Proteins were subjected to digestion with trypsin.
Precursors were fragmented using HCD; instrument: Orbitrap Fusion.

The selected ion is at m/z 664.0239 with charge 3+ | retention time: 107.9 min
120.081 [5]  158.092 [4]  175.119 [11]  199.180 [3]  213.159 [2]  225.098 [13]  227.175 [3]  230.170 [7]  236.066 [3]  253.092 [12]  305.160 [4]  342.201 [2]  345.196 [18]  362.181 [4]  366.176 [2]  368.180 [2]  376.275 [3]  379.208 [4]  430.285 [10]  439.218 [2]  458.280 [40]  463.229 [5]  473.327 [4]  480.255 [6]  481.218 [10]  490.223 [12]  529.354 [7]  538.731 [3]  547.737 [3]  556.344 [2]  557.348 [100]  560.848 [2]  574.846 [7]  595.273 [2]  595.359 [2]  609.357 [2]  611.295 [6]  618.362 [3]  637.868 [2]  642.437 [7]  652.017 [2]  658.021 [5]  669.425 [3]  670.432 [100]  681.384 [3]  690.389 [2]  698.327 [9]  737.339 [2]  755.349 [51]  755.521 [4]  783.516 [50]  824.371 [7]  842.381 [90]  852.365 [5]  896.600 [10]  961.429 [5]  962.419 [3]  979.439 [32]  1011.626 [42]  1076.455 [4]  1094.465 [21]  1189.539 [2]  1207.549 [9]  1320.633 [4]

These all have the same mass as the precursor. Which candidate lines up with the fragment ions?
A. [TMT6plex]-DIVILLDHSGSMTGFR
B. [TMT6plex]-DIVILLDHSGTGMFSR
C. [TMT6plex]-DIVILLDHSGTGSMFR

Answer: A

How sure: 99%
What each peak is:
b4 670.432
b3 557.348
y8 842.381
y7 755.349
b5 783.516
b7 1011.626
b2 458.280
y9 979.439
y10 1094.465
b1 345.196
internal HS 225.098
y9++ 490.223
internal DH 253.092
y1 175.119
y9-H2O++ 481.218
b6 896.600
a2 430.285
y11 1207.549
y6 698.327
b8++ 574.846
y8-H2O 824.371
a3 529.354
a4 642.437
whole tag 230.170
y5 611.295
y4 480.255
precursor-H2O+++ 658.021
Imm-F 120.081
y9-H2O 961.429
y4-NH3 463.229
y1-NH3 158.092
y10-H2O 1076.455
y12 1320.633
y2-NH3 305.160
y3 379.208
y3-NH3 362.181
a5 755.521
y9-NH3 962.419
b9++ 618.362
b11-H2O++ 681.384
internal IL-CO 199.180
y10++ 547.737
internal IL 227.175
y10-H2O++ 538.731
b11++ 690.389
internal LLD 342.201
b10-H2O++ 637.868
y7-H2O 737.339
y11-H2O 1189.539
internal LDH 366.176
internal IV 213.159
y11-H2O++ 595.273
b9-H2O++ 609.357